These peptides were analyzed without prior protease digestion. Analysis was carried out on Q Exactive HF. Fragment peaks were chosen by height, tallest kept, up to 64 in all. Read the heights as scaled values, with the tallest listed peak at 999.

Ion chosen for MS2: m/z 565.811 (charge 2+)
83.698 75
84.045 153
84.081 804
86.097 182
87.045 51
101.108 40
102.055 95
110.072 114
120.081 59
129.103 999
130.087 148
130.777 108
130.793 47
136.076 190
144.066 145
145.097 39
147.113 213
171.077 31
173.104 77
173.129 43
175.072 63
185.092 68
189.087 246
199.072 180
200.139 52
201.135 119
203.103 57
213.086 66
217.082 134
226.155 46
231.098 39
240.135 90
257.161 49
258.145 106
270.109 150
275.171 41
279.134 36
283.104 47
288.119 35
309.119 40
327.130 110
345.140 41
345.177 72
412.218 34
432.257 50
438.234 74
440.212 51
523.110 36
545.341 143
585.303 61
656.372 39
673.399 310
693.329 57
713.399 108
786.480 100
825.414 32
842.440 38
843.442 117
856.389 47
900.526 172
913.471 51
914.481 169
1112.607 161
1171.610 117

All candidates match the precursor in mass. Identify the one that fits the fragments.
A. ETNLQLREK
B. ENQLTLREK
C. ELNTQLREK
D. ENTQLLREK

A, that is, ETNLQLREK. Tally of matched b and y ions: 8 for A, 3 for B, 4 for C and 5 for D.

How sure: 99%
Annotation: {"129.103": "y(1)-H2O+", "84.081": "Imm-K-NH3", "673.399": "y(5)+", "147.113": "y(1)+", "86.097": "Imm-L/I", "900.526": "y(7)+", "84.045": "Imm-E-H2O", "130.087": "y(1)-NH3+", "545.341": "y(4)+", "327.130": "b(3)-H2O+", "258.145": "y(2)-H2O+", "786.480": "y(6)+", "102.055": "a(1)+", "213.086": "b(2)-H2O+", "203.103": "a(2)+", "440.212": "b(4)-H2O+", "432.257": "y(3)+", "345.140": "b(3)+", "101.108": "Imm-K", "231.098": "b(2)+", "656.372": "y(5)-NH3+"}